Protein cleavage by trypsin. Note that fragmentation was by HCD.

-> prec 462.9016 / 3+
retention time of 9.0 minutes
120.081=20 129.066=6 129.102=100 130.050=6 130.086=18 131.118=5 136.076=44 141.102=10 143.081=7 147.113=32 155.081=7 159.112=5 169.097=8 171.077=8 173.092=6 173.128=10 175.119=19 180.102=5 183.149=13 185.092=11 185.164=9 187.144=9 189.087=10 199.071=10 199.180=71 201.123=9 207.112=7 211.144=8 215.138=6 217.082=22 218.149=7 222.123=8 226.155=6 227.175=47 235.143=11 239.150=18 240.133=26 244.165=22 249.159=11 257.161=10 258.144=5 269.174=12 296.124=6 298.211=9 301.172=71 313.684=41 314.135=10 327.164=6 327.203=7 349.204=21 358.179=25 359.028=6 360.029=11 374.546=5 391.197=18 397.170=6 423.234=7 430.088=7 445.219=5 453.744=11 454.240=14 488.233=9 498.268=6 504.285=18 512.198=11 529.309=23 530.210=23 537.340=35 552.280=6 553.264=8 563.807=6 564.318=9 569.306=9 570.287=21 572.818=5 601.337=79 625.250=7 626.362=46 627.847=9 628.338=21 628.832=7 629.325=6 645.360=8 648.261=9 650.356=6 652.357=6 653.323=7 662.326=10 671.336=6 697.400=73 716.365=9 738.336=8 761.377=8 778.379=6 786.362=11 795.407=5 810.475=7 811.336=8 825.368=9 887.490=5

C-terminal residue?
Lysine, i.e. K.

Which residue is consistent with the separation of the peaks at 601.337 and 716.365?
Taking the difference yields 115.028, in agreement with aspartate (D), residue mass 115.027.

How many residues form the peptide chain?
A total of 12 residues.

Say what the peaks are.
y1 +K at 147.11; y2 +P at 244.17; y3 +M[Oxidation] at 391.20; y4 +I at 504.29; y5 +P at 601.34; y5^2 at 301.17; y6 +D at 716.37; b2 +KQ at 257.16; b5 +PSE at 570.29; b6 +T at 671.34; b7 +D at 786.36; y1-H2O at 129.10; y1-NH3 at 130.09; y2-H2O at 226.16; y3-CH4SO at 327.20; y5-CH4SO at 537.34; y5-CH4SO^2 at 269.17; b2-H2O at 239.15; b2-NH3 at 240.13; b2-H2O^2 at 120.08; b3-NH3^2 at 169.10; b4-H2O at 423.23; b5-H2O at 552.28; b5-NH3 at 553.26; b6-H2O at 653.32; b6-H2O^2 at 327.16; PSE-H2O internal at 296.12; PSE internal at 314.14; PIM[Oxidation] internal at 358.18; PSETD internal at 530.21

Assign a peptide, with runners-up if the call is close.
- KQPSETDPIM[Oxidation]PK, probability 99%

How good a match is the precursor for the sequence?
The deviation from the calculated m/z of 462.9026 is -2.2 ppm.

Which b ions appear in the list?
b2, b5, b6 and b7.

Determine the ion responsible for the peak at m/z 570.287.
m/z 570.287 represents b5, namely the first 5 residues (KQPSE), charge 1+.

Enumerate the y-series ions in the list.
y1, y2, y3, y4, y5 and y6.